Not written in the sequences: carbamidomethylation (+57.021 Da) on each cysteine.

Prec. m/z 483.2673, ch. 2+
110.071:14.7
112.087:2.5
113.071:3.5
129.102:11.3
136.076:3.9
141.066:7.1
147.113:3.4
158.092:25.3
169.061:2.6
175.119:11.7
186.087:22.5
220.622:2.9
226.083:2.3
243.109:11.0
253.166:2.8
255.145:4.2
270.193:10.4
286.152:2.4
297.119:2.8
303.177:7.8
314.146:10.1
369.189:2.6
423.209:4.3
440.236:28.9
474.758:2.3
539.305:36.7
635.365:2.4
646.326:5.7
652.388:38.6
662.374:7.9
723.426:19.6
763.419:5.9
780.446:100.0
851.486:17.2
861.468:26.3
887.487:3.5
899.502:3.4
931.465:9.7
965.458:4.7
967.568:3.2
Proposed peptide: NAGALVHQR (0.99)
Elemental formula: C40H68N16O12 | Precursor mass error: -0.2 ppm | Share of listed intensity explained: 77% | Cleavages seen: 8 of 8 | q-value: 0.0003 | Residues the ladder does not order: none
Marked peaks: 110.071 = Imm-H, 112.087 = Imm-R-17, 158.092 = a2, 169.061 = b2-17, 175.119 = y1, 186.087 = b2, 226.083 = b3-17, 243.109 = b3, 286.152 = y2-17, 297.119 = b4-17, 303.177 = y2, 314.146 = b4, 423.209 = y3-17, 440.236 = y3, 474.758 = p-17^2, 539.305 = y4, 635.365 = y5-17, 646.326 = b7-17, 652.388 = y5, 723.426 = y6, 763.419 = y7-17, 780.446 = y7, 851.486 = y8

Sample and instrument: The digestion used trypsin. Acquisition instrument: Orbitrap Exploris 480.